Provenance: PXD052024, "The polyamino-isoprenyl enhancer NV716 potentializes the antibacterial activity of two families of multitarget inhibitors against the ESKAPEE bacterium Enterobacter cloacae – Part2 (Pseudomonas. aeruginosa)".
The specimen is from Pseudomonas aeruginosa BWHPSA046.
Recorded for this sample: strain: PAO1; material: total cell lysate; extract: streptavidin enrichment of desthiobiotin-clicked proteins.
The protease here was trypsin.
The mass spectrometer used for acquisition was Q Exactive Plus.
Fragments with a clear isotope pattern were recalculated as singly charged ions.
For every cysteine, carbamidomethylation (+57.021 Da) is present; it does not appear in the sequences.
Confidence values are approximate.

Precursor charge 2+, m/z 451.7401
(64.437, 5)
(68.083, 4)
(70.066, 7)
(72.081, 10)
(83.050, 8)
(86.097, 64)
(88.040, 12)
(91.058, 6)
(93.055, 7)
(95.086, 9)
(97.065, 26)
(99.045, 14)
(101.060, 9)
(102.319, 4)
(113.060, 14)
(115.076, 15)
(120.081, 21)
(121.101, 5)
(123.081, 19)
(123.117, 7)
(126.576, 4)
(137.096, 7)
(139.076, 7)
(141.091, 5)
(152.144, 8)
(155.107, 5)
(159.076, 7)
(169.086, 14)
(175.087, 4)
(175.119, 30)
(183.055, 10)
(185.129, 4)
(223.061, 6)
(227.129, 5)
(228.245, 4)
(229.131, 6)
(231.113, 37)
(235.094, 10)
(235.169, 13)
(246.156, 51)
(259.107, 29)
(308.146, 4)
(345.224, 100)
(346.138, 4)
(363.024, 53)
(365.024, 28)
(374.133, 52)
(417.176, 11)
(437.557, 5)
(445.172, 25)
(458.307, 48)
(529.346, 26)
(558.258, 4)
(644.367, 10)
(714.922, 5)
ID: [Gln->pyro-Glu]-QFDALVAR [0.99]
PTMs: cyclisation to pyroglutamate on the N-terminus
Molecular formula: C41H63N11O12
Precursor error: -0.1 ppm
Explained intensity: 60%
Bonds covered: 6 of 7
Species: Pseudomonas aeruginosa
Measured neutral mass: 901.466 Da
Matched peaks: 72.081 = Imm-V, 86.097 = Imm-L/I, 88.040 = Imm-D, 120.081 = Imm-F, 175.119 = y1, 185.129 = internal AL, 229.131 = y2-NH3, 231.113 = a2, 246.156 = y2, 259.107 = b2, 345.224 = y3, 346.138 = a3, 374.133 = b3, 417.176 = a4, 445.172 = b4, 458.307 = y4, 529.346 = y5, 558.258 = b5, 644.367 = y6